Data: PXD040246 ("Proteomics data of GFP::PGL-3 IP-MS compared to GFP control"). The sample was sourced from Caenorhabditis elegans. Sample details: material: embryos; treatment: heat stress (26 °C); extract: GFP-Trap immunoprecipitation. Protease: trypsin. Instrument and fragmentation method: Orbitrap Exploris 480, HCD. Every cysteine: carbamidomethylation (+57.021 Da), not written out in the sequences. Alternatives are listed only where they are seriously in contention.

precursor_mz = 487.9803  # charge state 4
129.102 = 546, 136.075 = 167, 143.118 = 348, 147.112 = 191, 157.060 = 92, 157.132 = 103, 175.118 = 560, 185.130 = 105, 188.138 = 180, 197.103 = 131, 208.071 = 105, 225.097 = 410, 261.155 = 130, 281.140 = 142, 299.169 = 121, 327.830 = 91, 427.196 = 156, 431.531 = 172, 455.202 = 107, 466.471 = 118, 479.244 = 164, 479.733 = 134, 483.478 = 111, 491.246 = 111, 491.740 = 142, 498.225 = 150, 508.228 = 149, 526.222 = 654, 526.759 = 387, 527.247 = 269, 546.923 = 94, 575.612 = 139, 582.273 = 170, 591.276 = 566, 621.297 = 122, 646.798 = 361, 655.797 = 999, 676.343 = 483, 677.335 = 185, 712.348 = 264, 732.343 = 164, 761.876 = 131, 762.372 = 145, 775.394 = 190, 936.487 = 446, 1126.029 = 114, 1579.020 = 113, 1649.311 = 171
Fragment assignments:
- y1 +R, 175.118
- y4²⁺ +DRD, 281.140
- y6²⁺ +YE, 427.196
- y7²⁺ +K, 491.246
- y7³⁺, 327.830
- y8²⁺ +A, 526.759
- y9²⁺ +E, 591.276
- y10²⁺ +E, 655.797
- y11²⁺ +I, 712.348
- y12²⁺ +V, 761.876
- y14³⁺ +SD, 575.612
- y15³⁺ +H, 621.297
- b2 +SH, 225.097
- b5 +SDV, 526.222
- y9-H2O²⁺, 582.273
- y10-H2O²⁺, 646.798
- a2, 197.103
- parent-H2O⁴⁺, 483.478
- imm(Y), 136.075
- y12²⁺ iso1, 762.372
ID: SHSDVIEEAKYEDRDR
Certainty: 99%
Monoisotopic mass: 1947.8922 Da | Mass error: -0.1 ppm | Species: Caenorhabditis elegans | Measured neutral mass: 1947.892 Da